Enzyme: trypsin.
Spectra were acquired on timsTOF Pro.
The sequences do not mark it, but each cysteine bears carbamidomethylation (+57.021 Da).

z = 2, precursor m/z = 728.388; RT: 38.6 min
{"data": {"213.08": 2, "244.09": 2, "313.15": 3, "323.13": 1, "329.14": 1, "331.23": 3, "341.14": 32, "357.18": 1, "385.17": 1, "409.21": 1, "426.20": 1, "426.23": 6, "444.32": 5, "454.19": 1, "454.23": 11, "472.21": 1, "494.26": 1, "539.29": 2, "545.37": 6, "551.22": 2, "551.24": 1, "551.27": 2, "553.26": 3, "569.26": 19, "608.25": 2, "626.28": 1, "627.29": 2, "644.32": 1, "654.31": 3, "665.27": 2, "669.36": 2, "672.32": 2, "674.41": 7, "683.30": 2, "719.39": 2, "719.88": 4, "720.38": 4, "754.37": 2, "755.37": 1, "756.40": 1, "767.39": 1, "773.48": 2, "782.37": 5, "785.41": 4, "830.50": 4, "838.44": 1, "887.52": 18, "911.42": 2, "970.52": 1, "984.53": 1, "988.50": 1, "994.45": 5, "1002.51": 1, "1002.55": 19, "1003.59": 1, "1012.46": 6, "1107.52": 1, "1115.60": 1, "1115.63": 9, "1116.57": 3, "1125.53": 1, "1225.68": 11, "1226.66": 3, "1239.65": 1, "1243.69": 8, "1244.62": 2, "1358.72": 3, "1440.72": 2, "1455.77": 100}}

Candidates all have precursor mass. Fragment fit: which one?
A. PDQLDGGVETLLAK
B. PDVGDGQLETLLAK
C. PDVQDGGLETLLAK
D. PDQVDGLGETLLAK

A

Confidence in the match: 0.99
Peak labels: 1455.77 [p], 341.14 [b3], 569.26 [b5], 1002.55 [y10], 887.52 [y9], 454.23 [b4], 1225.68 [y12-H2O], 1115.63 [y11], 1243.69 [y12], 674.41 [y6], 1012.46 [b10], 426.23 [a4], 545.37 [y5], 994.45 [b10-H2O], 782.37 [b8], 444.32 [y4], 830.50 [y8], 720.38 [p-NH3 2+ M+1], 719.88 [p-NH3 2+], 313.15 [a3], 1358.72 [y13], 331.23 [y3], 1226.66 [y12-NH3], 683.30 [b7], 773.48 [y7], 244.09 [DQ internal], 911.42 [b9], 754.37 [a8], 719.39 [p-H2O 2+], 357.18 [DQL internal], 551.24 [b5-H2O], 1107.52 [b11-H2O], 626.28 [b6], 984.53 [y10-H2O], 1125.53 [b11], 472.21 [DQLD internal]